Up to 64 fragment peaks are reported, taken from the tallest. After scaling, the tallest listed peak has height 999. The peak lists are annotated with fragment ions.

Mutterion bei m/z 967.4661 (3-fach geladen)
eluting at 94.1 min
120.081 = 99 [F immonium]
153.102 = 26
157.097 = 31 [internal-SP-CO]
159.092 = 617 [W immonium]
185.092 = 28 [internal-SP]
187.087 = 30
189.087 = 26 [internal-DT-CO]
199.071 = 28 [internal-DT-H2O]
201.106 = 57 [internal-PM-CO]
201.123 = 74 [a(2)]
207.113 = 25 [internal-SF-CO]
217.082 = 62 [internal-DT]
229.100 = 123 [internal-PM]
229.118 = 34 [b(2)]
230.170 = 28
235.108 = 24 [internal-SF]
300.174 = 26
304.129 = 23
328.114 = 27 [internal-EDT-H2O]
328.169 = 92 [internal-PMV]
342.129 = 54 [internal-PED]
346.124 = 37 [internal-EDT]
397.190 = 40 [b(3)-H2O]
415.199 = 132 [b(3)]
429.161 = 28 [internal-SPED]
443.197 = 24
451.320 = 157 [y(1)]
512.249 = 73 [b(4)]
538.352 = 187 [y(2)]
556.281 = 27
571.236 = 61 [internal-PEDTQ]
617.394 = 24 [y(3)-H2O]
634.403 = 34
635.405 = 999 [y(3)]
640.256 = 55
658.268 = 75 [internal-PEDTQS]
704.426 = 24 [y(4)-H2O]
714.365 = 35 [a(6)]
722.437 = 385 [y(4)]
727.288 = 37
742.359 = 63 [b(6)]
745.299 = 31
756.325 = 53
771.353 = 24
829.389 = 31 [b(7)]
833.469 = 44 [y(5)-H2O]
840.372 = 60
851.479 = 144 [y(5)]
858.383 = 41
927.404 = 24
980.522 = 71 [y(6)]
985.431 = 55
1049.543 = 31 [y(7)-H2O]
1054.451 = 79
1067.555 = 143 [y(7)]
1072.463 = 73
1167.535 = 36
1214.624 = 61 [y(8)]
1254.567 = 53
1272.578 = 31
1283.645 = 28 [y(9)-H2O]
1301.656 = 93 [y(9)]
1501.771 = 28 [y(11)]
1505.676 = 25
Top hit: DLWPMVSPEDTQSLSFSEESPSK[TMTpro]
Assignment confidence: 99%
Modifications: a TMTpro tag on K23
Molecular formula: C121[13C]7H195N27[15N]2O45S
Monoisotopic mass: 2899.3758 Da
Matched intensity: 83%
Bonds covered: 15 of 22
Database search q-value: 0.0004
Residues the ladder does not order: D1-L2, M5-V6, P8-Q12, S13-L14

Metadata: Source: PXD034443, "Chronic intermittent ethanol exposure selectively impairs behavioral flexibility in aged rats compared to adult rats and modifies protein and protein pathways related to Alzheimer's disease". The sample analysed here came from Rattus norvegicus. Sample details: material: hippocampus; time: young adult (8 weeks old at start); tmt mix: ethanol gavage and water gavage rats; fraction: 15. The digesting enzyme was trypsin. MS instrument: Q Exactive HF.